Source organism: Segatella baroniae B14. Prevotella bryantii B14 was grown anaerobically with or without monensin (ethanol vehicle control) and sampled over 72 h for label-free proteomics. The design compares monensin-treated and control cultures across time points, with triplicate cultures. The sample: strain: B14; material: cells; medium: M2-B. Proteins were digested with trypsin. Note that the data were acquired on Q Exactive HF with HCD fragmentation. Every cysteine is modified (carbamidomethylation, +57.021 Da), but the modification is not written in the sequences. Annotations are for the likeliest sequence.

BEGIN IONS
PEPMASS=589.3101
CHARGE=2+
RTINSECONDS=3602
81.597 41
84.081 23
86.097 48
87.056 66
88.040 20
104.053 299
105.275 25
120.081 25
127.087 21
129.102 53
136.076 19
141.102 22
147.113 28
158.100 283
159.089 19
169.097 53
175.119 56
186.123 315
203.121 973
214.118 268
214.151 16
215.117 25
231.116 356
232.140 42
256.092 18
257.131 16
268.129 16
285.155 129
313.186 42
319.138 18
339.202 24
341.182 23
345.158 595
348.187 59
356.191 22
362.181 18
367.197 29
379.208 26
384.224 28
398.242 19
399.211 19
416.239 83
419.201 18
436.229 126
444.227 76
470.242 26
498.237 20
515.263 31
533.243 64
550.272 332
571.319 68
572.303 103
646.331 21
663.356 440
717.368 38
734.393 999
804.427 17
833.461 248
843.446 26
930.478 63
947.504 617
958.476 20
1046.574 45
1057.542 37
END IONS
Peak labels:
imm. L/I: 86.10
imm. N: 87.06
imm. M: 104.05
imm. F: 120.08
y(1): 175.12
internal-VN-28: 186.12
a(2): 203.12
internal-VN: 214.12
b(2): 231.12
y(2): 232.14
internal-NVA: 285.16
internal-VNV: 313.19
internal-NGF: 319.14
b(3): 345.16
internal-AING: 356.19
y(3)-17: 362.18
y(3): 379.21
internal-VNVA: 384.22
internal-NVAI: 398.24
y(4)-17: 419.20
y(4): 436.23
b(4): 444.23
b(5)-17: 498.24
b(5): 515.26
y(5)-17: 533.24
y(5): 550.27
y(6)-17: 646.33
y(6): 663.36
y(7)-17: 717.37
y(7): 734.39
y(8): 833.46
y(9)-17: 930.48
y(9): 947.50
y(10): 1046.57
First choice: MVNVAINGFGR
Estimated confidence: very strong
Other candidates: none in contention
Mods: none | Molecular formula: C51H84N16O14S | Intensity explained: 84% | Protein: Glyceraldehyde-3-phosphate dehydrogenase (gap, D8DZJ1) | Protein's organism: Segatella baroniae | Measured neutral mass: 1176.606 Da | Residues the ladder does not order: none